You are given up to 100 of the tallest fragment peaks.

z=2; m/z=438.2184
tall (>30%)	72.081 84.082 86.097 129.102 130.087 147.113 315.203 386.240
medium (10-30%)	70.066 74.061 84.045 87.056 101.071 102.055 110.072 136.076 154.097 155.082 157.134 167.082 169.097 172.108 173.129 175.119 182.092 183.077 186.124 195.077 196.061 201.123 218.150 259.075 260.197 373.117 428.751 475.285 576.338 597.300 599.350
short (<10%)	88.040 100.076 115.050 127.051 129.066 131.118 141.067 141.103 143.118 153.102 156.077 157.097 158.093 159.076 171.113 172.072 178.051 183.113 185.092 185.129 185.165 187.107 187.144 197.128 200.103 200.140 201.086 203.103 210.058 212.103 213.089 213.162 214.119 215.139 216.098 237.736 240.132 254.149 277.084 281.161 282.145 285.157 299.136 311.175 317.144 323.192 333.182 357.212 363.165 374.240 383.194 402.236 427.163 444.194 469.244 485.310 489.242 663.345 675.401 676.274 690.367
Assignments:
ion	m/z
y1 +K	147.113
y2 +A	218.150
y3 +P	315.203
y4 +A	386.240
y5 +V	485.310
y6 +N	599.350
b2 +EM[Oxidation]	277.084
y1-H2O	129.102
y1-NH3	130.087
y2-H2O	200.140
y2-NH3	201.123
b2-CH4SO	213.089
b2-H2O	259.075
b3-H2O	373.117
a1	102.055
APA internal	240.132
NVA internal	285.157
immonium P	70.066
immonium V	72.081
immonium E-H2O	84.045
immonium K-NH3	84.082
immonium N	87.056
Candidates:
1) EM[Oxidation]NVAPAK | very strong
Calculated monoisotopic mass: 874.4219 Da
Error: +0.4 ppm
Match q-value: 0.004
Protein: Major sperm protein (CELE_F53B6.4, Q9XVN1)
Position in protein: 236-243
Observed mass: 874.422 Da
Order not shown by the fragments: E1-M2

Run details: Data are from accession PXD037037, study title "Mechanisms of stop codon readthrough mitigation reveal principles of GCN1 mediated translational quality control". Species listed for the study: Caenorhabditis elegans and Homo sapiens. Proteins were digested with trypsin. Instrument = Q Exactive HF; fragmentation = HCD.